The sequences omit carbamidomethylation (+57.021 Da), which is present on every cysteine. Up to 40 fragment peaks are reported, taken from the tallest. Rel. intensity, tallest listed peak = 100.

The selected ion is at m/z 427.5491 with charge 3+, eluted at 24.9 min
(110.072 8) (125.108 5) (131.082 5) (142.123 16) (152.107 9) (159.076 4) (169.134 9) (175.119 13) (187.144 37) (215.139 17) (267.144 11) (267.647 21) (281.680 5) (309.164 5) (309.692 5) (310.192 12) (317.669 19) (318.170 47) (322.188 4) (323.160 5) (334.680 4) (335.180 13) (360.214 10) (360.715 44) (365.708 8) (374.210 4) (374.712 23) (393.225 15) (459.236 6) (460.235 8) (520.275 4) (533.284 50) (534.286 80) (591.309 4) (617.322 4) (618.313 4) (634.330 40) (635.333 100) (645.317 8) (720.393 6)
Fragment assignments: y1 175.119; y4 520.275; y6 720.393; b2 159.076; a2 131.082; Imm-H 110.072
Assignment: GTSSEVSLAHHR
Probability: 0.90
Not ruled out: none found
Theoretical neutral mass: 1279.6269 Da; Mass error: -1.1 ppm; Backbone bonds with an ion: 4 of 11; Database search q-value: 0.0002; Measured neutral mass: 1279.625 Da; Order not fixed by the main ion series: G1-T2, S3-V6, S7-L8, A9-H11

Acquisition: Digestion was done with trypsin. Note that fragmentation was by HCD.